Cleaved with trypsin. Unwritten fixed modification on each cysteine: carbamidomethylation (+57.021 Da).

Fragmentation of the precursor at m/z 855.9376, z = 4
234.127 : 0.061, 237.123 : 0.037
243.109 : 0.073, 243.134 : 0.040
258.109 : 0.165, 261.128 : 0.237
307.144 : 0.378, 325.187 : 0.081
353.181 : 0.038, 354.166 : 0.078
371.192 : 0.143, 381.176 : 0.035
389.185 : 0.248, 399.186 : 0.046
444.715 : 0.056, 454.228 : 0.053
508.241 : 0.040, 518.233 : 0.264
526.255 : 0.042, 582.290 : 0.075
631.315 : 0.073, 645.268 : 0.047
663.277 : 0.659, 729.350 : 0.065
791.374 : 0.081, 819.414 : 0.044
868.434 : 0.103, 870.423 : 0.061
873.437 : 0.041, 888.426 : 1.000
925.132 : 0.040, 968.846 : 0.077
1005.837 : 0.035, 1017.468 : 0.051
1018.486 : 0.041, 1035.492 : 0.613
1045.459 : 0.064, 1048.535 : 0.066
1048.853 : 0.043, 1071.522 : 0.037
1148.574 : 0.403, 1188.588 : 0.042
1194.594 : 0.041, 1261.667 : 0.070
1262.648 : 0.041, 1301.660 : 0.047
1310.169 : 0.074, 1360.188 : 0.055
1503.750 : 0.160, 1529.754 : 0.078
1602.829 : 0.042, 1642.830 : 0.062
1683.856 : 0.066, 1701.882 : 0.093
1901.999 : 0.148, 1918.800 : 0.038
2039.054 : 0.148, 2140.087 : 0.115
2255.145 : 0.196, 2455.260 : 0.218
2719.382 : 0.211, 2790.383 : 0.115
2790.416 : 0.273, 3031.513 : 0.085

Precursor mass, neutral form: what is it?
3419.721 Da, where the mass equals 4 times (m/z − 1.00728).

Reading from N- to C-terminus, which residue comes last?
Lysine (K).

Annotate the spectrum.
m/z 307.144: y2
m/z 663.277: y6
m/z 791.374: y7
m/z 888.426: y8
m/z 444.715: y8^2
m/z 1035.492: y9
m/z 1148.574: y10
m/z 1261.667: y11
m/z 1503.750: y13
m/z 1602.829: y14
m/z 1701.882: y15
m/z 1901.999: y17
m/z 2039.054: y18
m/z 2140.087: y19
m/z 2255.145: y20
m/z 2455.260: y22
m/z 873.437: y23^3
m/z 2719.382: y24
m/z 1360.188: y24^2
m/z 2790.416: y25
m/z 261.128: b2
m/z 389.185: b3
m/z 518.233: b4
m/z 631.315: b5
m/z 645.268: y6-H2O
m/z 870.423: y8-H2O
m/z 1017.468: y9-H2O
m/z 1018.486: y9-NH3
m/z 1683.856: y15-H2O
m/z 325.187: b3-CH4SO
m/z 454.228: b4-CH4SO
m/z 1071.522: b19-H2O^2
m/z 243.109: NQ internal
m/z 243.134: EL internal
m/z 258.109: QE internal
m/z 353.181: IQE-H2O internal
m/z 371.192: IQE internal
m/z 582.290: PKPGSD internal

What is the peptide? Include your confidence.
M(+15.99)IQELATYSIDTHSIVVNQLLFPKPGSDCK (very high)